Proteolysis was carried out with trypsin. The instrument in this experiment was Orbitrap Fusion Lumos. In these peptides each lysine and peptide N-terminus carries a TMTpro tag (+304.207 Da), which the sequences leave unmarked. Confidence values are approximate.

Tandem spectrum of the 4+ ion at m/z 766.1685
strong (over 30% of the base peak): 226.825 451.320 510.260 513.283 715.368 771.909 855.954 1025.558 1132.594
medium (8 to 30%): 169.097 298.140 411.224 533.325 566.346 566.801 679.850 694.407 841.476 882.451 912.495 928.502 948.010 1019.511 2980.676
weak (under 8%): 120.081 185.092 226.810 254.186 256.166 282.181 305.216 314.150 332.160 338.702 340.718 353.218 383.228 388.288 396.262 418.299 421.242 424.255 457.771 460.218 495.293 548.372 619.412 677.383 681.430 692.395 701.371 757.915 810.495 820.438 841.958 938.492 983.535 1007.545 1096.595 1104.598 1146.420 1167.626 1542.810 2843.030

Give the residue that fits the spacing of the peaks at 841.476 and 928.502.
The gap equals 87.026 and corresponds to serine (S), which has a residue mass of 87.032.

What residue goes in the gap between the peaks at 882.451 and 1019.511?
Subtraction gives 137.060, which matches the residue mass of histidine (H) (137.059).

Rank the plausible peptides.
LN[Deamidated]GYEHIPEALPALAAAPSFQDK (almost certain, 99%)

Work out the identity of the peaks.
120.081: imm(F), 169.097: int PA, 185.092: int PS, 256.166: int ALA, 282.181: int ALP, 298.140: int PEA, 305.216: intact tag, 314.150: int PSF-H2O, 332.160: int PSF, 338.702: y3-H2O 2+, 353.218: int ALPA, 411.224: int IPEA, 418.299: b1, 421.242: y4 2+, 424.255: int PALAA, 451.320: y1, 460.218: int PSFQ, 495.293: int PALAAA, 510.260: b6 2+, 513.283: y6 2+, 533.325: b2, 566.346: y2, 566.801: b7 2+, 677.383: y3-NH3, 679.850: b9 2+, 694.407: y3, 715.368: b10 2+, 771.909: b11 2+, 820.438: b12 2+, 841.476: y4, 855.954: b13 2+, 882.451: b5, 912.495: b14 2+, 928.502: y5, 948.010: b15 2+, 983.535: b16 2+, 1007.545: y6-H2O, 1019.511: b6, 1025.558: y6, 1096.595: y7, 1104.598: a7, 1132.594: b7, 1167.626: y8, 1542.810: b11

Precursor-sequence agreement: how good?
The calculated m/z equals 766.1677; accordingly, the error equals +1.0 ppm.